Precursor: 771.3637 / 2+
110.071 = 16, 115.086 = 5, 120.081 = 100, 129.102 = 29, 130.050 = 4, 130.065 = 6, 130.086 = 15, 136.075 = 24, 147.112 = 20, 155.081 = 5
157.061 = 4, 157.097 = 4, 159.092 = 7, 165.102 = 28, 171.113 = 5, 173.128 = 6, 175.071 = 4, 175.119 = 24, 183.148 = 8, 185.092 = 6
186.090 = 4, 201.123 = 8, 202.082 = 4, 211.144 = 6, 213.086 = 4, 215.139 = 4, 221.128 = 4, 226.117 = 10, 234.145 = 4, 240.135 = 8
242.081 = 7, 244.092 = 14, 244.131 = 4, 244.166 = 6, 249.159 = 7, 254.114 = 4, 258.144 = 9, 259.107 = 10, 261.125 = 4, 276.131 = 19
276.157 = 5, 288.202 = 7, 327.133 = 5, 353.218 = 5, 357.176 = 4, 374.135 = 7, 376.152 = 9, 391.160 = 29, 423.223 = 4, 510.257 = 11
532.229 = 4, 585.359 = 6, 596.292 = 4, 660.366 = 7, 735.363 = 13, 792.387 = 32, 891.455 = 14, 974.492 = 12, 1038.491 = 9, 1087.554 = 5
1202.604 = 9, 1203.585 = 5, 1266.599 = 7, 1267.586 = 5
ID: FQDIM(ox)VGPQSFEK
Est. probability: 90%
PTMs: oxidation on M5 | Calculated mass: 1540.7232 Da | Share of listed intensity explained: 59% | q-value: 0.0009 | Protein match: Flippase kinase 1 (FPK1, P53739) | Organism: Saccharomyces cerevisiae | Precursor neutral mass: 1540.713 Da
Peak annotations: 120.08 [Imm-F] | 129.10 [y1-H2O] | 130.09 [y1-NH3] | 147.11 [y1] | 155.08 [internal GP] | 157.10 [internal VG] | 226.12 [internal PQ] | 244.09 [internal QD] | 258.14 [y2-H2O] | 259.11 [b2-NH3] | 261.13 [internal IM(ox)] | 276.13 [b2] | 276.16 [y2] | 357.18 [internal QDI] | 374.14 [b3-NH3] | 376.15 [internal DIM(ox)] | 391.16 [b3] | 423.22 [y3] | 510.26 [y4] | 735.36 [y6] | 792.39 [y7] | 891.46 [y8] | 974.49 [y9-CH4SO] | 1038.49 [y9] | 1202.60 [y11-CH4SO]

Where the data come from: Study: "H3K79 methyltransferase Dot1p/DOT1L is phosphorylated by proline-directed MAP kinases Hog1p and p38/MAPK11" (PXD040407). The specimen is from Saccharomyces cerevisiae. Recorded for this sample: material: purified Dot1p protein (gel band). The peptides come from proteins digested with trypsin. Data acquired on Q Exactive HF.